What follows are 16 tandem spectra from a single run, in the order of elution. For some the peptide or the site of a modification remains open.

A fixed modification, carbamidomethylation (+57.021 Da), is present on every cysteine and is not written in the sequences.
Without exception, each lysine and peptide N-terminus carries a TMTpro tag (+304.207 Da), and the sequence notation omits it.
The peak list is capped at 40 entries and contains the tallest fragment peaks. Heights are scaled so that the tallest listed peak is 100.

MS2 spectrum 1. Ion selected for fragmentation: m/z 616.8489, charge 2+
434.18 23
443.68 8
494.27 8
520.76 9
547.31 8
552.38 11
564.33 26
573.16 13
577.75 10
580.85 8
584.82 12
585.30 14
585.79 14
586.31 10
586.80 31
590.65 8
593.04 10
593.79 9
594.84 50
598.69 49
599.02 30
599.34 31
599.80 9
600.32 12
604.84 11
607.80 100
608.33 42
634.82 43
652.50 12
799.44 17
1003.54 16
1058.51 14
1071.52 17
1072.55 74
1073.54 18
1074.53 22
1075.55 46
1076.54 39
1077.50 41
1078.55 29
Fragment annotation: 585.30 y5, 799.44 y7, 434.18 b1, 547.31 b2, 443.68 b5^2, 494.27 b6^2, 1058.51 b7, 607.80 prec-H2O^2
Best match: ELTTHTAR
Conf.: very high
Not ruled out: -

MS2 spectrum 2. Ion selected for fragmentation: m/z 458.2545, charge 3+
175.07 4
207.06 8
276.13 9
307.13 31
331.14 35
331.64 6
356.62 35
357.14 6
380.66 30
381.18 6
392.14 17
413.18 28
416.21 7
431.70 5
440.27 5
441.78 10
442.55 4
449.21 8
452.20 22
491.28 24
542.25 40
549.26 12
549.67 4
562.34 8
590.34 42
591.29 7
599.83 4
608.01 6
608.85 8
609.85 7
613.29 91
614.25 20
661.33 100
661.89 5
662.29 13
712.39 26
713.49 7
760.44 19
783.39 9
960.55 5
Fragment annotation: 175.07 y1, 276.13 y2, 413.18 y3, 207.06 y3^2, 542.25 y4, 613.29 y5, 307.13 y5^2, 712.39 y6, 356.62 y6^2, 783.39 y7, 392.14 y7^2, 441.78 y8^2, 491.28 b2, 590.34 b3, 661.33 b4, 331.14 b4^2, 760.44 b5, 380.66 b5^2, 416.21 b6^2, 960.55 b7, 549.26 b8^2, 599.83 b9^2, 562.34 a3, 452.20 prec-H2O^3, 591.29 b3+i, 614.25 y5+i, 713.49 y6+i
Best match: GEVAVAEHTR
Conf.: very high
Not ruled out: -

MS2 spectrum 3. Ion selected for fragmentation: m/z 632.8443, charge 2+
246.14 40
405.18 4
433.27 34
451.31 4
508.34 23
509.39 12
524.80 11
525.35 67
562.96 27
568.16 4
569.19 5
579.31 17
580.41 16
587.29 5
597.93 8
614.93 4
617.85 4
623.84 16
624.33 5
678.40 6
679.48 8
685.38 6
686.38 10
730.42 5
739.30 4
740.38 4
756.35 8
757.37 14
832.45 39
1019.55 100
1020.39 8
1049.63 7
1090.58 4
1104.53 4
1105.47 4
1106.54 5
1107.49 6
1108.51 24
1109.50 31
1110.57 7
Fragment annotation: 246.14 y2, 832.45 y8, 433.27 b1, 730.42 b4, 1019.55 b7, 1090.58 b8, 405.18 a1, 623.84 prec-H2O^2, 1020.39 b7+i
Best match: QPSLSSDAR
Conf.: very high
Not ruled out: -

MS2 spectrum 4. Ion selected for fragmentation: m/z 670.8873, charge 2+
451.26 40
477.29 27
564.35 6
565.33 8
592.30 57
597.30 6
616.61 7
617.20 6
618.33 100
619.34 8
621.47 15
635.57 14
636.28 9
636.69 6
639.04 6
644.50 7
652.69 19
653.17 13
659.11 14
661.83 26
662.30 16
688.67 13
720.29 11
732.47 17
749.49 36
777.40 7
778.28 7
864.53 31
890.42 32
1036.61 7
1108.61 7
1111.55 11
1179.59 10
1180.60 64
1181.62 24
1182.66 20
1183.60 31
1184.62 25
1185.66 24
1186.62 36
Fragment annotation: 451.26 y1, 621.47 y3, 749.49 y4, 864.53 y5, 477.29 b2, 592.30 b3, 720.29 b4, 777.40 b5, 890.42 b6, 732.47 y4-NH3, 661.83 prec-H2O^2
Best match: GDDQGIK
Conf.: very high
Not ruled out: -

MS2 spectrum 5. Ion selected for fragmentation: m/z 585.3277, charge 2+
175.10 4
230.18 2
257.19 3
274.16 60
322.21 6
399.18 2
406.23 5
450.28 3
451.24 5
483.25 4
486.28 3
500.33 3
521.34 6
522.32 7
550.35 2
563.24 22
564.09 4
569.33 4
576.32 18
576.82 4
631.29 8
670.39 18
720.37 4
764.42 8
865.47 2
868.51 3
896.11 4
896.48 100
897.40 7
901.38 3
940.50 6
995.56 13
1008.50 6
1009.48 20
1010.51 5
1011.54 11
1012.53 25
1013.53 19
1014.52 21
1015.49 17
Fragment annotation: 175.10 y1, 274.16 y2, 500.33 y4, 764.42 y6, 406.23 b1, 569.33 b2, 670.39 b3, 896.48 b5, 995.56 b6, 257.19 y2-NH3, 483.25 y4-NH3, 868.51 a5, 576.32 prec-H2O^2, 897.40 b5+i
Best match: TYTPEVR
Conf.: very high
Not ruled out: -

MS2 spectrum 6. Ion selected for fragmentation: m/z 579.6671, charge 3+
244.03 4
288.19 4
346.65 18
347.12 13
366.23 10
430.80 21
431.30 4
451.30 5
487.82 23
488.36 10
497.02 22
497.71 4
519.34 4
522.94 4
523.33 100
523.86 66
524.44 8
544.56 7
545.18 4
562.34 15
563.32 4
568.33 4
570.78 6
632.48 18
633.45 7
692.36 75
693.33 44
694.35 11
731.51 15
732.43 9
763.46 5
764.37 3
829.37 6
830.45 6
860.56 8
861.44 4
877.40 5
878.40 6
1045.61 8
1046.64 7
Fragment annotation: 288.19 y2, 451.30 y3, 692.36 y6, 346.65 y6^2, 763.46 y7, 877.40 y8, 519.34 b2, 632.48 b3, 731.51 b4, 366.23 b4^2, 860.56 b5, 487.82 b6^2, 1045.61 b7, 523.33 b7^2, 633.45 b3+i, 693.33 y6+i, 732.43 b4+i, 861.44 b5+i
Best match: TILVENAPSGYLR
Conf.: very high
Not ruled out: -

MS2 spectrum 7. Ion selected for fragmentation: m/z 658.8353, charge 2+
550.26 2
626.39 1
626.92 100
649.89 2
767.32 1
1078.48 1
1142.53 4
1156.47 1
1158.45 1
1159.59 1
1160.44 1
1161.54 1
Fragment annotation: 1142.53 b6
Best match: M[Oxidation]WEFLDR
Conf.: high
Not ruled out: -

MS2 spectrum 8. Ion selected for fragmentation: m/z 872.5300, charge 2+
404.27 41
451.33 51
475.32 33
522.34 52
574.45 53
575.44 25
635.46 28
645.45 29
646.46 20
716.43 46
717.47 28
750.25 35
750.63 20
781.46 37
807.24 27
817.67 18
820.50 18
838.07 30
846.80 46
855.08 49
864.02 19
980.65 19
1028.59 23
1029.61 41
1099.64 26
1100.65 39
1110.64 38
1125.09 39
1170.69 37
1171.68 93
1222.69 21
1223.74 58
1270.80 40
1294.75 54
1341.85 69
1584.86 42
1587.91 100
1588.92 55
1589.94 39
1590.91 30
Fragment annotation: 451.33 y1, 522.34 y2, 635.46 y3, 1028.59 y6, 1099.64 y7, 1170.69 y8, 404.27 b1, 475.32 b2, 574.45 b3, 645.45 b4, 716.43 b5, 980.65 b7, 1222.69 b9, 575.44 b3+i, 717.47 b5+i
Best match: VAVAAYTEIAK
Conf.: very high
Not ruled out: -

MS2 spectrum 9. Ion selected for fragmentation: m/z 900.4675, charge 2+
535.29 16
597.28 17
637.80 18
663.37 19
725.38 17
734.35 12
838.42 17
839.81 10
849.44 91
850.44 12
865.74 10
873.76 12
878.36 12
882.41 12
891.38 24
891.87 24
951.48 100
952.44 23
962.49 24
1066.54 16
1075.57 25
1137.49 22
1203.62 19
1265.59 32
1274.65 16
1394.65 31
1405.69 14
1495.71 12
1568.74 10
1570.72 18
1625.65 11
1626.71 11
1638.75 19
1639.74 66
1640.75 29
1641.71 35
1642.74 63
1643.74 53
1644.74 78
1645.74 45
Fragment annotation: 597.28 y5, 725.38 y6, 838.42 y7, 951.48 y8, 1066.54 y9, 1137.49 y10, 1265.59 y11, 1394.65 y12, 535.29 b2, 663.37 b3, 734.35 b4, 849.44 b5, 962.49 b6, 1075.57 b7, 1203.62 b8, 1274.65 b9, 1405.69 b10, 1568.74 b11, 1625.65 b12, 891.38 prec-H2O^2, 850.44 b5+i, 952.44 y8+i, 1626.71 b12+i
Best match: TEQADLLQAMYGR
Conf.: very high
Not ruled out: -

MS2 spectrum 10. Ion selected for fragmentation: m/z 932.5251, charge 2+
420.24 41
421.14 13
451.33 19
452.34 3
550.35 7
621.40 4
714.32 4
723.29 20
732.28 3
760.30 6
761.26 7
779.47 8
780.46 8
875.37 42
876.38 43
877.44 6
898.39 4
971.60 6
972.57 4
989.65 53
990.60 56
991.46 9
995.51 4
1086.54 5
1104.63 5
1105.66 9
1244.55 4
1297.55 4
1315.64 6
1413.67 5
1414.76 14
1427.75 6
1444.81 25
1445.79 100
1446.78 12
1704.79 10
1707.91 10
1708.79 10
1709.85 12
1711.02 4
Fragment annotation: 451.33 y1, 550.35 y2, 621.40 y3, 779.47 y5, 989.65 y7, 1104.63 y8, 1444.81 y11, 723.29 y11^2, 420.24 b1, 760.30 b4, 875.37 b5, 1413.67 b11, 971.60 y7-H2O, 1086.54 y8-H2O, 1427.75 y11-NH3, 732.28 a4, 421.14 b1+i, 452.34 y1+i
Best match: DPGWDPLGTAVK
Conf.: very high
Not ruled out: -

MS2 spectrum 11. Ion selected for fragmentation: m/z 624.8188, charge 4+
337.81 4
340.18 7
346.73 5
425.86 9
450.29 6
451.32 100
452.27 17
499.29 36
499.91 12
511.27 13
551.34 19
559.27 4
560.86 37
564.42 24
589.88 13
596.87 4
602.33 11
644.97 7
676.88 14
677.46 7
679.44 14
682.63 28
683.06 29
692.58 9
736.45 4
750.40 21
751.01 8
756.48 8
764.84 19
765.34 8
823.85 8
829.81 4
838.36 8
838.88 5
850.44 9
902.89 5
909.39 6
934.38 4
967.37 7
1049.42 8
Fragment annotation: 451.32 y1, 564.42 y2, 692.58 y3, 346.73 y3^2, 750.40 y10^2, 823.85 y11^2, 909.39 y13^2, 551.34 b2, 679.44 b3, 736.45 b4, 850.44 b5, 425.86 b5^2, 499.29 b6^2, 764.84 b11^2, 838.36 b12^2, 902.89 b13^2
Best match: FVQGNFDDDDAFEQLK
Conf.: very high
Not ruled out: -

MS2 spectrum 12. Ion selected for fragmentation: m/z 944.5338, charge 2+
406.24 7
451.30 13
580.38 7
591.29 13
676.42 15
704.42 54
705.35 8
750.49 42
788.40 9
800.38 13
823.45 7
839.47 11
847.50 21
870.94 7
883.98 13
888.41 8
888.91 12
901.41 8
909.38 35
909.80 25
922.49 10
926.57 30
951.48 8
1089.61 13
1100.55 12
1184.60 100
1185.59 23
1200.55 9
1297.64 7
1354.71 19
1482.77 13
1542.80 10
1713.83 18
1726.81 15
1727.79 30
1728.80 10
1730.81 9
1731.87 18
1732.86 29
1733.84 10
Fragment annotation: 788.40 y7, 901.41 y8, 451.30 y8^2, 1184.60 y10, 1354.71 y12, 1482.77 y13, 406.24 b1, 591.29 b3, 704.42 b4, 1100.55 b7, 1713.83 b13, 676.42 a4, 705.35 b4+i, 1185.59 y10+i
Best match: TQGLPWINTLAVDR
Conf.: very high
Not ruled out: -

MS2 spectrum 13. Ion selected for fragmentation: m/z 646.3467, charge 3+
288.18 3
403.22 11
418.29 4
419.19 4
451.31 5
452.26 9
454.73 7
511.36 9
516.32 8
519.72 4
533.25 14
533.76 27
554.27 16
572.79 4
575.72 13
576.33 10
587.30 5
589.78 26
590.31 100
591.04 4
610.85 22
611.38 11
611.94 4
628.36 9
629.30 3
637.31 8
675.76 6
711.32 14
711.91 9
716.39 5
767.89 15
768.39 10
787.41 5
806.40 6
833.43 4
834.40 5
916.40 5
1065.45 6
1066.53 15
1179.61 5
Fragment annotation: 288.18 y2, 403.22 y3, 516.32 y4, 587.30 y5, 716.39 y6, 787.41 y7, 916.40 y8, 452.26 b1, 511.36 b8^2, 575.72 b9^2, 611.38 b10^2, 675.76 b11^2, 711.32 b12^2, 767.89 b13^2
Best match: FDAGAAALEAEAIDLR
Conf.: high
Not ruled out: -

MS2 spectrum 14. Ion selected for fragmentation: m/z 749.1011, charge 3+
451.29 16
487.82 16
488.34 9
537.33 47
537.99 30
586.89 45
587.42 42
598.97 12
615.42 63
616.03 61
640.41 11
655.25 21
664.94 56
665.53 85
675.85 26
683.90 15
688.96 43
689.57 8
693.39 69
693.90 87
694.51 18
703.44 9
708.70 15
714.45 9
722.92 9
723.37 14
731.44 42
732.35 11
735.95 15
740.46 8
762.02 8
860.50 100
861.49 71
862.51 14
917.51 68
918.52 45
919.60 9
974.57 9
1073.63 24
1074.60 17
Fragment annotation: 860.50 y8, 917.51 y9, 537.33 y11^2, 586.89 y12^2, 703.44 b4, 974.57 b7, 487.82 b7^2, 615.42 b10^2, 664.94 b11^2, 693.90 b12^2, 689.57 y6-NH3, 1073.63 y11 or b8, 918.52 y9+i
Best match: LDAVTGIVVGVGPGPYTGLR
Conf.: low
Not ruled out: LGAVTDLVVGVGPGPYTGLR (low)

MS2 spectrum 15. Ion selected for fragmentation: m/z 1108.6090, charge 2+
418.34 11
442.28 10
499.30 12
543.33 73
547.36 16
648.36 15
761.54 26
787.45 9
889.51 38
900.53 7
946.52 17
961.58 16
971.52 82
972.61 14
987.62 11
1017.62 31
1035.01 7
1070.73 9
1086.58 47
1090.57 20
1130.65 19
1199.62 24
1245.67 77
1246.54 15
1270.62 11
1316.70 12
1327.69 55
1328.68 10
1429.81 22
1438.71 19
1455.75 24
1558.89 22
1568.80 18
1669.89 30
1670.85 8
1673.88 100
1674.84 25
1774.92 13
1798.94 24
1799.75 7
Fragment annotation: 442.28 y4, 543.33 y5, 787.45 y7, 900.53 y8, 971.52 y9, 1086.58 y10, 1199.62 y11, 1270.62 y12, 1327.69 y13, 1455.75 y14, 1568.80 y15, 1669.89 y16, 1798.94 y17, 418.34 b1, 547.36 b2, 648.36 b3, 761.54 b4, 889.51 b5, 946.52 b6, 1017.62 b7, 1130.65 b8, 1245.67 b9, 1316.70 b10, 1429.81 b11, 1558.89 b12, 1673.88 b13, 1774.92 b14, 1438.71 y14-NH3, 972.61 y9+i, 1246.54 b9+i, 1328.68 y13+i, 1670.85 y16+i, 1674.84 b13+i, 1799.75 y17+i
Best match: LETLQGAIDALEDTPGLR
Conf.: very high
Not ruled out: -

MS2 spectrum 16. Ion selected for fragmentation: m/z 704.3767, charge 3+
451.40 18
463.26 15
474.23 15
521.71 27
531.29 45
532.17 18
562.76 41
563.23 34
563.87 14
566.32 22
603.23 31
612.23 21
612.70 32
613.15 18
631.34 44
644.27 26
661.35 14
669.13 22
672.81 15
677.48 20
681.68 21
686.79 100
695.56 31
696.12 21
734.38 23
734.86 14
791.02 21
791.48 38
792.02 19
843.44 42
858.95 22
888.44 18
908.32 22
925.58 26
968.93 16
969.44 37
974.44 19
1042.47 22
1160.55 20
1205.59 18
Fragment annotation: 474.23 y4, 531.29 y5, 888.44 y8, 925.58 b5, 612.70 b8^2, 734.38 b10^2, 791.02 b11^2, 969.44 b15^2, 644.27 y6 or y12^2, 532.17 y5+i
Best match: LCFVTQAVDEIGEGLR
Conf.: high
Not ruled out: -

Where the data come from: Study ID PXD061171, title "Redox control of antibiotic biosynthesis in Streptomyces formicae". Material from Streptomyces formicae was analysed. Sample details: material: whole-cell biomass; medium: SFM agar; time: 5 days growth. The digesting enzyme was trypsin. Spectra were recorded on Orbitrap Eclipse using CID fragmentation. Expect fragment mass errors of up to 0.5 m/z.